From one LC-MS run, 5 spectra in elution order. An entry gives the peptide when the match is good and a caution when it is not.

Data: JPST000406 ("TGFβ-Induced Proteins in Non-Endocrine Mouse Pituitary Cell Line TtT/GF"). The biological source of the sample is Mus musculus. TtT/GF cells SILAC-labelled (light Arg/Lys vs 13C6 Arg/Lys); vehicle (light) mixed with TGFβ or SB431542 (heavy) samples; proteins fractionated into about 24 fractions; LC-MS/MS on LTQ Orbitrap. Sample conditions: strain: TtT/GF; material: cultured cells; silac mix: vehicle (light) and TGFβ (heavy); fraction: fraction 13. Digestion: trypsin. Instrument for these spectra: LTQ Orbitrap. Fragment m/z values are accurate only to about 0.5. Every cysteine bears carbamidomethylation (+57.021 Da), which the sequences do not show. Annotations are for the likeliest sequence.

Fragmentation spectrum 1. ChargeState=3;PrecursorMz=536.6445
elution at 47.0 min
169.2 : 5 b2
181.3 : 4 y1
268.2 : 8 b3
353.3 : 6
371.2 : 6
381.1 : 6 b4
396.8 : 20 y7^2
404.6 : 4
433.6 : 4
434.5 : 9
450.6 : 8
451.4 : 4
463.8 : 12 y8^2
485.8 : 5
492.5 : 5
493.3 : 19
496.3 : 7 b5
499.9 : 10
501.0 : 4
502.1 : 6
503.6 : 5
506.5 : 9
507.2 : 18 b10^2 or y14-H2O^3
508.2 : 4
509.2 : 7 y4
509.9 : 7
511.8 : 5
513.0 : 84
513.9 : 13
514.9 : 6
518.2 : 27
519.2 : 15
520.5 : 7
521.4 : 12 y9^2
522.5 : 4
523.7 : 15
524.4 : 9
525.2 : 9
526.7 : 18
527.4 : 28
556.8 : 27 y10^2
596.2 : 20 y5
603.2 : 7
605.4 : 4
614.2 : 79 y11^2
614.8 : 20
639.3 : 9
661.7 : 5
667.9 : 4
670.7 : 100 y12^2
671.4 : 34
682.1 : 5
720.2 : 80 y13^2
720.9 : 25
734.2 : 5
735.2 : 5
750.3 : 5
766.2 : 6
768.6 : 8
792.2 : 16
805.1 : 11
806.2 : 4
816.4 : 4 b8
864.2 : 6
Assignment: APVIDADK[+6.0201]PVSSQLR[+6.0201]
Reliability: 99%
Matched intensity: 43%
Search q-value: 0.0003
Species: Mus musculus
Residues whose order the peaks leave open: A1-P2, P9-V10, S12-L14

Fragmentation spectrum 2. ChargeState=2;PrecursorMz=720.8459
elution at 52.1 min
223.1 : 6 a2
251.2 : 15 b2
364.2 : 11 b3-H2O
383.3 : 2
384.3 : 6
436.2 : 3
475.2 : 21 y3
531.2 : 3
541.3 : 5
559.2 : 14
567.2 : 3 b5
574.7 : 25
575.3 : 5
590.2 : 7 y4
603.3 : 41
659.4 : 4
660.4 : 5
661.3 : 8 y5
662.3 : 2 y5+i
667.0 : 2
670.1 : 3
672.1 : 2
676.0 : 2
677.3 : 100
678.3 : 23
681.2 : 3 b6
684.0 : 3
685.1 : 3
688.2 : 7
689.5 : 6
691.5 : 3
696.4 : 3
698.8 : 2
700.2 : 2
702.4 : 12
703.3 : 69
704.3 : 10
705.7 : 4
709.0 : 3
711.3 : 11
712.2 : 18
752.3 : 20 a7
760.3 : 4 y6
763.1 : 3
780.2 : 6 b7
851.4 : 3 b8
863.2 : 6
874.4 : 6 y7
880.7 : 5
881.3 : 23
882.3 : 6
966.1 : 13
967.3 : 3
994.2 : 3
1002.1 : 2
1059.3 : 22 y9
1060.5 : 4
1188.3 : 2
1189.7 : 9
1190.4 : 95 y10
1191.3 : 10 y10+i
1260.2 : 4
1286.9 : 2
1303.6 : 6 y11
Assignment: HIMGQNVADYMR[+6.0201]
Reliability: 99%
Matched intensity: 34%
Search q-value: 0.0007
Species: Mus musculus
Residues whose order the peaks leave open: G4-Q5, Y10-R12

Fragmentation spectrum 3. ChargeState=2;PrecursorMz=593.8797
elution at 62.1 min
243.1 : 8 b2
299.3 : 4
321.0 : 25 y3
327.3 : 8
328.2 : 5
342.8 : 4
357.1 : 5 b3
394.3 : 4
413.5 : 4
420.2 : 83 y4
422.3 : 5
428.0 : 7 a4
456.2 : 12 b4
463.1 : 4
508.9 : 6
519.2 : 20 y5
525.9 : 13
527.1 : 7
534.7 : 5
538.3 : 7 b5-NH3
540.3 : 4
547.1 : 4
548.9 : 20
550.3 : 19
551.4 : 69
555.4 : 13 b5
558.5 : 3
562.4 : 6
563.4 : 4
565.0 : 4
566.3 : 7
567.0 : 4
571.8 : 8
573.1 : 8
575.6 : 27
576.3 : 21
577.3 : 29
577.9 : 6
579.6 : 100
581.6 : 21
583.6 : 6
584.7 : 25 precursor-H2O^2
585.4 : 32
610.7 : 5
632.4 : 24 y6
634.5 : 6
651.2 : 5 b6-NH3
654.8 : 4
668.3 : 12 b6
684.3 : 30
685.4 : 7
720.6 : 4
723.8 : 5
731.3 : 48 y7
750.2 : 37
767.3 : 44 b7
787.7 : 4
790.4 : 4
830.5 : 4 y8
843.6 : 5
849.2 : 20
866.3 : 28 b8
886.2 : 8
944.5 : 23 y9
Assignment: IENVVLVVPAK[+6.0201]
Reliability: 99%
Matched intensity: 39%
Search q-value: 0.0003
Species: Mus musculus
Residues whose order the peaks leave open: I1-E2, P9-K11

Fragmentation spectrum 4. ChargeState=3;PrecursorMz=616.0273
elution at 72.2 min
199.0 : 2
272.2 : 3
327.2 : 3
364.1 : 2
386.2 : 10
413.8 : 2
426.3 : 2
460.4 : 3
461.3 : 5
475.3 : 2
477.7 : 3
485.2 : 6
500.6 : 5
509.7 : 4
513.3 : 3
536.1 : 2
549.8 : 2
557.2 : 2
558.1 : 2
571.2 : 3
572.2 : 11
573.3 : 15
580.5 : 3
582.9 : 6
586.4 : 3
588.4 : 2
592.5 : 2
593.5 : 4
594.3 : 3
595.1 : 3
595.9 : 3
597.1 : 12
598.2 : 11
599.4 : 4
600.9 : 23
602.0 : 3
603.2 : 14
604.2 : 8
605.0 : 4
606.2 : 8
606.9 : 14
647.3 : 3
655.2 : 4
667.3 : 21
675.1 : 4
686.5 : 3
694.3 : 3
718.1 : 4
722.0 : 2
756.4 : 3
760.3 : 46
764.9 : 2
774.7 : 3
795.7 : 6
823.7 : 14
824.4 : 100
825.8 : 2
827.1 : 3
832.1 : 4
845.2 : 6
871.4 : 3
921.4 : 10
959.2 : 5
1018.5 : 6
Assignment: not identified

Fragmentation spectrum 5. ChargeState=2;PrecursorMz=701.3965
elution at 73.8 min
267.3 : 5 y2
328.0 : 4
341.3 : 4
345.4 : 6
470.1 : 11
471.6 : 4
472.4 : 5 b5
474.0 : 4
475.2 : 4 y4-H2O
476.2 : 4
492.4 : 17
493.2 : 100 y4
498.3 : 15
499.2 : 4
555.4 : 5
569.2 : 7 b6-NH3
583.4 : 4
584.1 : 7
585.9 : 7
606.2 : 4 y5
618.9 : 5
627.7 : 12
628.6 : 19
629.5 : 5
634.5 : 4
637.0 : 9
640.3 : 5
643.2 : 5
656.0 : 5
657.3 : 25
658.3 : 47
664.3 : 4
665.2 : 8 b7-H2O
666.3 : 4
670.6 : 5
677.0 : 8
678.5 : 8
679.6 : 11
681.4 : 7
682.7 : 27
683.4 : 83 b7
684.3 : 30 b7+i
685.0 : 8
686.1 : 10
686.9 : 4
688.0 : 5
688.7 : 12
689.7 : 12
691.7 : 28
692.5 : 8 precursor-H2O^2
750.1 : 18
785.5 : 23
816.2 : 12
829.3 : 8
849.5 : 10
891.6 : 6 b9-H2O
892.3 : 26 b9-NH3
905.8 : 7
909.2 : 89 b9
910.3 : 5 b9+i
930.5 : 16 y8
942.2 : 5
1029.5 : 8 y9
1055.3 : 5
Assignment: GPAFVNPLIPENK[+6.0201]
Reliability: 99%
Matched intensity: 46%
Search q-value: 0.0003
Species: Mus musculus
Residues whose order the peaks leave open: G1-F4, N6-P7, P10-E11, N12-K13